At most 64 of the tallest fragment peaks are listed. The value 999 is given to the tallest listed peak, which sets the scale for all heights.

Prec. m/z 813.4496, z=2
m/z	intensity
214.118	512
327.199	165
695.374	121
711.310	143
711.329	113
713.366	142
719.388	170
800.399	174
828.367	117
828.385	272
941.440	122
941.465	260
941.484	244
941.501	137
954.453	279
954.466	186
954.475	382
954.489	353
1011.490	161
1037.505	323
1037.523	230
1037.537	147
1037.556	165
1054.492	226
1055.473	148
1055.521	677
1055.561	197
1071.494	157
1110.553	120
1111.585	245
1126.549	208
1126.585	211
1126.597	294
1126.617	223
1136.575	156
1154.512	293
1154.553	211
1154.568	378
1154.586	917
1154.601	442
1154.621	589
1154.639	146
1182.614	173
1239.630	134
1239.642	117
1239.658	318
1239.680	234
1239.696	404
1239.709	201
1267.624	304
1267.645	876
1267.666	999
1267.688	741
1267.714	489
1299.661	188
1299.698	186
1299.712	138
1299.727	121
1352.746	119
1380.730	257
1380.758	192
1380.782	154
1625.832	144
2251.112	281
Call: VNIPDRSGDTVLIGAV, very high, 99%
Chemical formula: C70H120N20O24 | Calculated monoisotopic mass: 1624.8784 Da | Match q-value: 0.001 | Organism: Homo sapiens | Observed mass: 1624.885 Da | Stretches of unproven order: V1-N2, P4-R6, S7-D9, A15-V16
Peak assignments:
1299.698	y13
214.118	b2 +VN
327.199	b3 +I
695.374	b6 +PDR
954.466	b9 +SGD
1055.521	b10 +T
1154.586	b11 +V
1267.666	b12 +L
1380.758	b13 +I
719.388	b14++ +G
1037.505	b10-H2O
1136.575	b11-H2O
1126.585	a11

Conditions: Organism of origin: Homo sapiens. Conditions of this sample: run type: fraction series; strain: IHW09090; material: HLA-homozygous B lymphoblastoid cells; medium: RPMI with 15% fetal bovine serum and sodium pyruvate; extract: HLA-DQ-bound peptides (SPVL3 antibody affinity eluate); fraction: RP-HPLC fraction 22. Prep note: protease digestion skipped. Mass spectrometer used: TripleTOF 5600.